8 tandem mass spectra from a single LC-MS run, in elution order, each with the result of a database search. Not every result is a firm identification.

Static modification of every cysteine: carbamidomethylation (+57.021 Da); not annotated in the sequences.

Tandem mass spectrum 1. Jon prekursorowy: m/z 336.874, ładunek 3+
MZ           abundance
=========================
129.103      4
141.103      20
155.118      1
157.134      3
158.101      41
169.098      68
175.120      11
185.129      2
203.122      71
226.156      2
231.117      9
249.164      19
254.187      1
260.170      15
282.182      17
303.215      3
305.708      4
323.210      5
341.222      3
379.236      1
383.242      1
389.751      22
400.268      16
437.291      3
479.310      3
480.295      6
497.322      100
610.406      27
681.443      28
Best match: MVPALPPKR
P(correct): 0.99
Calculated mass: 1007.5950 Da; Neutral mass: 1007.600 Da
Identified fragments: 141.10 (int. PA-CO) | 157.13 (int. AL-CO) | 169.10 (int. PA) | 175.12 (y1) | 185.13 (int. AL) | 203.12 (a2) | 226.16 (int. PK) | 231.12 (b2) | 249.16 (y4++) | 260.17 (y7+++) | 282.18 (int. PAL) | 303.22 (y2) | 305.71 (y5++) | 323.21 (int. PPK) | 341.22 (y6++) | 379.24 (int. PALP) | 383.24 (y3-NH3) | 389.75 (y7++) | 400.27 (y3) | 479.31 (y4-H2O) | 480.30 (y4-NH3) | 497.32 (y4) | 610.41 (y5) | 681.44 (y6)

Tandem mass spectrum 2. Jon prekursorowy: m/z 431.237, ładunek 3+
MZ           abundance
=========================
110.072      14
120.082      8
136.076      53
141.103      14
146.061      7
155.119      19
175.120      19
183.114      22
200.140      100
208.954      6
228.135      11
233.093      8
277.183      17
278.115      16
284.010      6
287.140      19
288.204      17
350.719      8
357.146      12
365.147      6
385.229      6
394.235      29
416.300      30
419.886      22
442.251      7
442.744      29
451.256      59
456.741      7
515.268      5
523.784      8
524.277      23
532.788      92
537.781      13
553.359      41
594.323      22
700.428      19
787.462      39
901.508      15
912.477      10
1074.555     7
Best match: NIYNSFHKLR
P(correct): 0.99
Calculated mass: 1290.6833 Da; Neutral mass: 1290.689 Da
Identified fragments: 110.07 (H immonium) | 120.08 (F immonium) | 136.08 (Y immonium) | 175.12 (y1) | 200.14 (a2) | 228.14 (b2) | 277.18 (y4++) | 278.12 (int. YN) | 288.20 (y2) | 350.72 (y5++) | 365.15 (int. YNS) | 385.23 (y6-H2O++) | 394.24 (y6++) | 416.30 (y3) | 442.25 (y7-H2O++) | 442.74 (y7-NH3++) | 451.26 (y7++) | 523.78 (y8-H2O++) | 524.28 (y8-NH3++) | 532.79 (y8++) | 553.36 (y4) | 700.43 (y5) | 787.46 (y6) | 901.51 (y7)

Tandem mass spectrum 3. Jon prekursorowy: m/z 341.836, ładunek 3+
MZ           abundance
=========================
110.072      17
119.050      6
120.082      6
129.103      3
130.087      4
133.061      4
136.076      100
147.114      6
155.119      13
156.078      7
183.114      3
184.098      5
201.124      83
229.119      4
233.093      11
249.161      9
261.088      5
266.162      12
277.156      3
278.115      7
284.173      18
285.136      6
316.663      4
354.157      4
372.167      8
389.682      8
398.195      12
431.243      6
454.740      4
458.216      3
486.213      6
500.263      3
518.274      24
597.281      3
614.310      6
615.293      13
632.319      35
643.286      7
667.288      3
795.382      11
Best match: N[+0.9840]IYNSFHK
P(correct): 0.99
Calculated mass: 1022.4821 Da; Neutral mass: 1022.486 Da
Identified fragments: 110.07 (H immonium) | 120.08 (F immonium) | 129.10 (y1-H2O) | 130.09 (y1-NH3) | 136.08 (Y immonium) | 147.11 (y1) | 201.12 (a2) | 229.12 (b2) | 249.16 (int. IY-CO) | 266.16 (y2-H2O) | 277.16 (int. IY) | 278.12 (int. YN) | 284.17 (y2) | 285.14 (int. FH) | 316.66 (y5++) | 354.16 (int. SFH-H2O) | 372.17 (int. SFH) | 389.68 (y6-NH3++) | 398.20 (y6++) | 431.24 (y3) | 454.74 (y7++) | 486.21 (int. NSFH) | 500.26 (y4-H2O) | 518.27 (y4) | 614.31 (y5-H2O) | 615.29 (y5-NH3) | 632.32 (y5) | 795.38 (y6)

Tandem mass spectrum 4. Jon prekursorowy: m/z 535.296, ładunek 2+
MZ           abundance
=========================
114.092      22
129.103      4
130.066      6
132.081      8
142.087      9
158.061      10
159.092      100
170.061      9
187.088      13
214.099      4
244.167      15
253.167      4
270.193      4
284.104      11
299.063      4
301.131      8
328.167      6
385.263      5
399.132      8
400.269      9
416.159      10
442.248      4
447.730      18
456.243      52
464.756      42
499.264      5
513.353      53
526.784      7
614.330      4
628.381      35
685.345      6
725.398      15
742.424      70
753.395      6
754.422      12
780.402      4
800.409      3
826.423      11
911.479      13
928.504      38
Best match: [+42.0106]-VWNDLRPK
P(correct): 0.99
Calculated mass: 1068.5716 Da; Neutral mass: 1068.577 Da
Identified fragments: 114.09 (a1) | 129.10 (y1-H2O) | 142.09 (b1) | 159.09 (W immonium) | 244.17 (y2) | 270.19 (int. LR) | 301.13 (int. WN) | 328.17 (b2) | 400.27 (y3) | 416.16 (int. WND) | 456.24 (y7-NH3++) | 464.76 (y7++) | 499.26 (int. NDLR) | 513.35 (y4) | 526.78 (parent-NH3++) | 628.38 (y5) | 725.40 (y6-NH3) | 742.42 (y6) | 826.42 (b6) | 911.48 (y7-NH3) | 928.50 (y7)

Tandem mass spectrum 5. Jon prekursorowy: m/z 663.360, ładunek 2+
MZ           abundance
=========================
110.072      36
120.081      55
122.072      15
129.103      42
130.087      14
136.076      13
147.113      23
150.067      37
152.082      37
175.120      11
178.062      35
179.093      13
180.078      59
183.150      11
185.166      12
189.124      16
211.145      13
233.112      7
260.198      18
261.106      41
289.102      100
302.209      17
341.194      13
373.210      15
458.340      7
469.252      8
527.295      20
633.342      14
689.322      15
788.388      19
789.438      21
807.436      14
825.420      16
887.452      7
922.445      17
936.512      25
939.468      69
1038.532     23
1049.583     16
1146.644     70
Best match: [+42.0106]-HPLFSEDVVLK
P(correct): 0.99
Calculated mass: 1324.7027 Da; Neutral mass: 1324.705 Da
Identified fragments: 110.07 (H immonium) | 120.08 (F immonium) | 129.10 (y1-H2O) | 130.09 (y1-NH3) | 147.11 (y1) | 152.08 (a1) | 180.08 (b1) | 260.20 (y2) | 458.34 (y4) | 789.44 (y7) | 936.51 (y8) | 1049.58 (y9) | 1146.64 (y10)

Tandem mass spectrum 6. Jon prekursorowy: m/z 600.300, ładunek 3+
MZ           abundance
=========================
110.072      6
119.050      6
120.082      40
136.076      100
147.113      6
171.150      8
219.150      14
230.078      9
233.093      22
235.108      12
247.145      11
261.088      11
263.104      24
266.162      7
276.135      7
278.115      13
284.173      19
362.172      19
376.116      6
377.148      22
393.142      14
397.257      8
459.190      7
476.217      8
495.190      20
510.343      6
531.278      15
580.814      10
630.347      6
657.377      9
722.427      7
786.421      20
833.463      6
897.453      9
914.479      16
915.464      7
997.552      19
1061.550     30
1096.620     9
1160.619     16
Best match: YNDFVVFQEM[+15.9949]LLHK
P(correct): 0.99
Calculated mass: 1797.8760 Da; Neutral mass: 1797.878 Da
Identified fragments: 110.07 (H immonium) | 120.08 (F immonium) | 136.08 (Y immonium) | 147.11 (y1) | 219.15 (int. FV-CO) | 230.08 (int. ND) | 235.11 (int. DF-CO) | 247.15 (int. FV) | 261.09 (b2-NH3) | 263.10 (int. DF) | 266.16 (y2-H2O) | 276.14 (int. FQ) | 278.12 (b2) | 284.17 (y2) | 362.17 (int. DFV) | 376.12 (b3-NH3) | 377.15 (int. NDF) | 393.14 (b3) | 397.26 (y3) | 476.22 (int. NDFV) | 510.34 (y4) | 531.28 (y8++) | 580.81 (y9++) | 630.35 (y10++) | 657.38 (y5) | 722.43 (y6-CH4SO) | 786.42 (y6) | 897.45 (y7-NH3) | 914.48 (y7) | 997.55 (y8-CH4SO) | 1061.55 (y8) | 1096.62 (y9-CH4SO) | 1160.62 (y9)

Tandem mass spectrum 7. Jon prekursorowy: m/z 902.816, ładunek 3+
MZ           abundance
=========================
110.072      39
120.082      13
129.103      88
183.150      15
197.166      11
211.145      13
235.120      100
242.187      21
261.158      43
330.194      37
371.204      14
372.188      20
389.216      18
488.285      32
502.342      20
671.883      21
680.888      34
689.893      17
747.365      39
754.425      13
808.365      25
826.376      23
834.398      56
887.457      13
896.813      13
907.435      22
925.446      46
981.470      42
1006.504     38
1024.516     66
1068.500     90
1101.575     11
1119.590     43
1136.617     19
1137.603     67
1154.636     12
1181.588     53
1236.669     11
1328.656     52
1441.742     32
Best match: HPLFSEDVVLKLFLSFSGSDVQNK
P(correct): 0.99
Calculated mass: 2705.4065 Da; Neutral mass: 2705.426 Da
Identified fragments: 110.07 (H immonium) | 120.08 (F immonium) | 129.10 (y1-H2O) | 183.15 (int. PL-CO) | 211.15 (int. PL) | 235.12 (b2) | 242.19 (int. LK) | 261.16 (y2) | 330.19 (b3-H2O) | 371.20 (y3-H2O) | 372.19 (y3-NH3) | 389.22 (y3) | 488.29 (y4) | 502.34 (int. LKLF) | 680.89 (b12-H2O++) | 689.89 (b12++) | 747.37 (y7) | 754.43 (b13-H2O++) | 808.37 (b7-H2O) | 826.38 (b7) | 834.40 (y8) | 896.81 (parent-H2O+++) | 907.44 (b8-H2O) | 925.45 (b8) | 981.47 (y9) | 1006.50 (b9-H2O) | 1024.52 (b9) | 1068.50 (y10) | 1101.58 (b20-NH3++) | 1119.59 (b10-H2O) | 1137.60 (b10) | 1181.59 (y11) | 1236.67 (y22++) | 1328.66 (y12) | 1441.74 (y13)

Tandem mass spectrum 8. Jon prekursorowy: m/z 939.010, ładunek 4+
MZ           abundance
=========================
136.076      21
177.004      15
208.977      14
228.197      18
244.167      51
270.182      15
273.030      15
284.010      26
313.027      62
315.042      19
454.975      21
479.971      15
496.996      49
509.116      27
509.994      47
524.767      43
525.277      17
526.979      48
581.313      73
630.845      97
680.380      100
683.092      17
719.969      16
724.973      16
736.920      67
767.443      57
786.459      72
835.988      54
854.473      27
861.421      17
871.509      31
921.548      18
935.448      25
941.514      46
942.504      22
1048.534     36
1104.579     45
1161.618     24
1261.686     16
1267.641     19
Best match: [+42.0106]-GFWSYGPVILVVLVVAVVASSVNSYYSSPAQQVPK
P(correct): 0.60
Close rivals: another sequence or form [0.40]
Neutral mass: 3752.011 Da
Identified fragments: 136.08 (Y immonium) | 244.17 (y2) | 767.44 (y7) | 854.47 (y8) | 941.51 (y9) | 1104.58 (y10) | 1261.69 (b11) | 1267.64 (y11)

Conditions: The analysed material came from Homo sapiens. Peptides were produced with trypsin as the protease. Fragmentation method: HCD.